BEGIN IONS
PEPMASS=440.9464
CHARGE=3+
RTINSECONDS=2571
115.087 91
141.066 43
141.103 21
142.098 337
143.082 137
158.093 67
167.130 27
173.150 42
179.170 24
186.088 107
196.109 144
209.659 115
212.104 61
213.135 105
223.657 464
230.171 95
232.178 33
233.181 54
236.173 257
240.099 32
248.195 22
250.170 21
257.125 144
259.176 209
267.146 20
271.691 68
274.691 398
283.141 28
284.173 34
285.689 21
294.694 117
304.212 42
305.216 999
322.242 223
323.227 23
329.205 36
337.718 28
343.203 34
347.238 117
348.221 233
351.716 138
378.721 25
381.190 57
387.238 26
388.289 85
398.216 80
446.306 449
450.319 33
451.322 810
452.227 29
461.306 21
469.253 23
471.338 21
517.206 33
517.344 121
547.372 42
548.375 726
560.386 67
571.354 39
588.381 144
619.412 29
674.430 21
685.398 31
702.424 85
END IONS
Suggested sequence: (+304.21)-SPGRAPK(+304.21) (0.75)
Precursor neutral mass: 1319.817 Da
Ion assignments:
* 451.322 = y1
* 548.375 = y2
* 274.691 = y2(2+)
* 619.412 = y3
* 259.176 = y4(3+)
* 702.424 = b4
* 351.716 = b4(2+)
* 387.238 = b5(2+)
* 685.398 = b4-NH3
* 343.203 = b4-NH3(2+)
* 378.721 = b5-NH3(2+)
* 461.306 = a2
* 674.430 = a4
* 305.216 = intact tag

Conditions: Sample origin: Mus musculus. The sample: strain: Ts65Dn x B6C3F1 offspring; material: cerebral cortex synaptic fraction; extract: Triton-insoluble synaptic fraction. The enzyme used for digestion was trypsin. The mass spectrometer used for acquisition was Orbitrap Fusion.